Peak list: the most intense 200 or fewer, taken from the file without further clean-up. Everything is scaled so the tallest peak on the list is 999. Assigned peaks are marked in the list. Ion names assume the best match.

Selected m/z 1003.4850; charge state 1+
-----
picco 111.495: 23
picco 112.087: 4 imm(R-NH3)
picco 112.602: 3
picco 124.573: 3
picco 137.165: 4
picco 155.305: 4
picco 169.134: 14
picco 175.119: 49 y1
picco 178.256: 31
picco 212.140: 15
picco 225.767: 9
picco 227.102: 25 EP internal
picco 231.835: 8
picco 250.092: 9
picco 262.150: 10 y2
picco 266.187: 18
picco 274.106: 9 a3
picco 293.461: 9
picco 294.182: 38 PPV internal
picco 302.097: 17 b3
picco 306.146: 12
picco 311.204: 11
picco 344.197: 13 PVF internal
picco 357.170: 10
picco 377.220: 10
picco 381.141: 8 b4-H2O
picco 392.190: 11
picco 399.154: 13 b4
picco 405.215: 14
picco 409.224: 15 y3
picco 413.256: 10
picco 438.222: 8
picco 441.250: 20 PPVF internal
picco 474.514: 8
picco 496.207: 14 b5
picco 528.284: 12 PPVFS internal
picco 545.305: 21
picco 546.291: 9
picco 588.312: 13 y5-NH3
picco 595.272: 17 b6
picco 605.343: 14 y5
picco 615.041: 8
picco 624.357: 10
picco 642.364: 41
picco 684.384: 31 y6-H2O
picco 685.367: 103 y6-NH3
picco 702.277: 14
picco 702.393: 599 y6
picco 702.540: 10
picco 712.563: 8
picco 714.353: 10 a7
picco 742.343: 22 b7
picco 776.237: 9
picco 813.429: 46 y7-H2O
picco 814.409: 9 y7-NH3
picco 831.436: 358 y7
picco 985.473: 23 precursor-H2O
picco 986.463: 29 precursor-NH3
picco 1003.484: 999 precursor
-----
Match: GDEPPVFSR
Estimated probability: 0.99
Other possibilities: n/a
Modifications: none
Error: +0.7 ppm
Explained intensity: 87%
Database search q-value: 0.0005
Species: Homo sapiens
Precursor neutral mass: 1002.478 Da
Order taken from the database: G1-D2

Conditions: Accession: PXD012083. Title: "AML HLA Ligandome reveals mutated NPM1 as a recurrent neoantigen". The analysed material came from Homo sapiens. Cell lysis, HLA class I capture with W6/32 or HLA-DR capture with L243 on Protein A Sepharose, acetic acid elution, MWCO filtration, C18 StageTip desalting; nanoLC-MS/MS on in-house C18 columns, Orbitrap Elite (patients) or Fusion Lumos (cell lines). Measurement was carried out with no protease digestion. Fragmentation: HCD.